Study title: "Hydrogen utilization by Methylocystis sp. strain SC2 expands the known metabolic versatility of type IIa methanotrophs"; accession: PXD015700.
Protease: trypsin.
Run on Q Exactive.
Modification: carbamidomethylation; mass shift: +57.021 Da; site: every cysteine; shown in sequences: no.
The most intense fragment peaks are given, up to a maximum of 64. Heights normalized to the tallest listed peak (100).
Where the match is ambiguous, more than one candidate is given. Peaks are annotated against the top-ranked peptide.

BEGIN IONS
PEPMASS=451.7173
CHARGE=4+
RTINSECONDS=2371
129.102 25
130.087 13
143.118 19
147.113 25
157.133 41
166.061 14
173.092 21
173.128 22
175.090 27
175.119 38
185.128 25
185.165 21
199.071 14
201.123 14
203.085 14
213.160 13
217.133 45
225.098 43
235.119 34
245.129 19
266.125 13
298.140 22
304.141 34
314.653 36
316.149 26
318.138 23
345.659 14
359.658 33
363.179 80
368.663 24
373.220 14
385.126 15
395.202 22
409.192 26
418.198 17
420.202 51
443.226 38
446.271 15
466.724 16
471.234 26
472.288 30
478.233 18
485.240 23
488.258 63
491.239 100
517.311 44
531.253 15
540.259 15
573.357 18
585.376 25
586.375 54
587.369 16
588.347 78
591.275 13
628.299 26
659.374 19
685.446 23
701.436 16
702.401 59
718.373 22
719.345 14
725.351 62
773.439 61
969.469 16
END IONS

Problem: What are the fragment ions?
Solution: 175.119 (y1 +R), 363.179 (y3 +MG), 420.202 (y4 +G), 491.239 (y5 +A), 628.299 (y6 +H), 314.653 (y6++), 725.351 (y7 +P), 969.469 (y9 +PF), 485.240 (y9++), 225.098 (b2 +SH), 385.126 (b3 +C), 318.138 (b5++ +IH), 368.663 (b6++ +T), 418.198 (b7++ +V), 466.724 (b8++ +P), 540.259 (b9++ +F), 359.658 (b6-H2O++), 409.192 (b7-H2O++), 531.253 (b9-H2O++), 266.125 (int HAG)

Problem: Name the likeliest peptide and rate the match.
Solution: SHCIHTVPFPHAGMGR
P(correct): 99%
Probable co-eluting peptide: SDIAASLAR, 2+, precursor 452.25. Ions: 316.149 (b3), 446.271 (y4), 517.311 (y5), 588.347 (y6)